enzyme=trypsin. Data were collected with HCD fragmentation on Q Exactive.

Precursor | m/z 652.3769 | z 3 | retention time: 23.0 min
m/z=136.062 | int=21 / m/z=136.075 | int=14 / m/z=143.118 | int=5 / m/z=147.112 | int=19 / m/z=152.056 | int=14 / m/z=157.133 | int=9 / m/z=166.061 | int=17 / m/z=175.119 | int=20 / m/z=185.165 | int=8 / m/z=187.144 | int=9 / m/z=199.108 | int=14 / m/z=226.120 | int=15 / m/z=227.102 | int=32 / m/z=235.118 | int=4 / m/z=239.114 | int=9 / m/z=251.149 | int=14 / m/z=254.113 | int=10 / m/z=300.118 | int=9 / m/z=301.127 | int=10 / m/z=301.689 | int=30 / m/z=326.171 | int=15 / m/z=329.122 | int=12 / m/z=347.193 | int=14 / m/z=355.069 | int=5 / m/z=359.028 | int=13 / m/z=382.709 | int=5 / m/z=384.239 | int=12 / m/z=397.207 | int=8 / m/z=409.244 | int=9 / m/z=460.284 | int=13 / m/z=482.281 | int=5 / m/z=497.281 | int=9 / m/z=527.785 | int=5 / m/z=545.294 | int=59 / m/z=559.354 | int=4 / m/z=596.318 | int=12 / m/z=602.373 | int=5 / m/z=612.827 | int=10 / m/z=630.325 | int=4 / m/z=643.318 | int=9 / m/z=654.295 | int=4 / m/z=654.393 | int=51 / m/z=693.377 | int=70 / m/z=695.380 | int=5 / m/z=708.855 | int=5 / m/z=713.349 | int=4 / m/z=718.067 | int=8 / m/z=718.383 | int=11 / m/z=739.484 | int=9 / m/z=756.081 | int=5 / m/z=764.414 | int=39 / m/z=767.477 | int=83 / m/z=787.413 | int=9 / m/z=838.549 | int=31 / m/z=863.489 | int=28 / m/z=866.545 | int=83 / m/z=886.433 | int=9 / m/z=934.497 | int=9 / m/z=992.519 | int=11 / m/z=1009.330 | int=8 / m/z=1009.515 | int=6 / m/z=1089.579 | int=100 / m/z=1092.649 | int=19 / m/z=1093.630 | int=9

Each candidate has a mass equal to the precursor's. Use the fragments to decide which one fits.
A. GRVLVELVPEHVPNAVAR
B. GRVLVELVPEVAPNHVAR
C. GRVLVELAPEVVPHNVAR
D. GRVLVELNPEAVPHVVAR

B
b and y ions matched in the spectrum: 10 for A, 16 for B, 7 for C and 4 for D.

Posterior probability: 99%
Fragment assignments: 175.119 y1; 199.108 internal-PE-CO; 227.102 internal-PE; 326.171 internal-VPE; 347.193 y6^2+; 382.709 y7^2+; 384.239 b7^2+; 397.207 internal-PEVA; 482.281 y4; 545.294 y10^2+; 596.318 y5; 654.393 b6; 693.377 y6; 739.484 a7; 764.414 y7; 767.477 b7; 838.549 a8; 863.489 y8; 866.545 b8; 992.519 y9; 1089.579 y10; 1092.649 b10